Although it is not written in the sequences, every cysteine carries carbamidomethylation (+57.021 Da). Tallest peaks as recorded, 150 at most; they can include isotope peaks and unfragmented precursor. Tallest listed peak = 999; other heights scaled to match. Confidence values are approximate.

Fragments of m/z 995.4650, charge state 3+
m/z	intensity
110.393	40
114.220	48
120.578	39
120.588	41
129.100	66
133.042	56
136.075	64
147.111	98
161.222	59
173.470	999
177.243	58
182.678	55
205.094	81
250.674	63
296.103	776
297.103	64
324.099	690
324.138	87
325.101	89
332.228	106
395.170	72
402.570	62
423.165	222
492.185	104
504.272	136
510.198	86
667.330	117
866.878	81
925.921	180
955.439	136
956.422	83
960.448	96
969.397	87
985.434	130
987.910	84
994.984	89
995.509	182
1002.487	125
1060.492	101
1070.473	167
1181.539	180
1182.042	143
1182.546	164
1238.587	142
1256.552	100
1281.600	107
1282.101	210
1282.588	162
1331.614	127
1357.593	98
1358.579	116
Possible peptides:
#1 CYVSLGGQSLGIQTYTWDNSSYGDGKK [0.99]
Modified residues: only the fixed ones; Chemical formula: C130H194N34O45S; Monoisotopic mass: 2983.3658 Da; Matched intensity: 58%; Bonds covered: 14 of 26; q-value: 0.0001; Source protein: Uridylate-specific endoribonuclease (ROHU_011728, A0A498L5V8); Neutral mass: 2983.373 Da
What each peak is: 296.103 = a2 | 324.099 = b2 | 423.165 = b3 | 1282.101 = y24^2+ isotope | 1181.539 = y22^2+ | 1070.473 = y10 | 1182.546 = y22^2+ 2nd isotope | 1182.042 = y22^2+ isotope | 504.272 = y5 | 955.439 = y9 | 667.330 = y6 | 1281.600 = y24^2+ | 332.228 = y3 | 492.185 = b4-H2O | 1060.492 = y19^2+ | 1256.552 = y11 | 1357.593 = y12 | 147.111 = y1 | 960.448 = y17^2+ | 325.101 = b2 isotope | 510.198 = b4 | 866.878 = y15-NH3^2+ | 395.170 = a3 | 129.100 = y1-H2O | 297.103 = a2 isotope | 136.075 = Y immonium | 133.042 = a1

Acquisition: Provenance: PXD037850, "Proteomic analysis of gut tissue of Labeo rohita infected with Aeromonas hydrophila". Taxon: Labeo rohita. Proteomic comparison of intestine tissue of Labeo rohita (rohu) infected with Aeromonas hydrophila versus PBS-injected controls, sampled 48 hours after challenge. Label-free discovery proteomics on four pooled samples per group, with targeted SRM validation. Protease: trypsin. Acquisition: HCD on Orbitrap Fusion.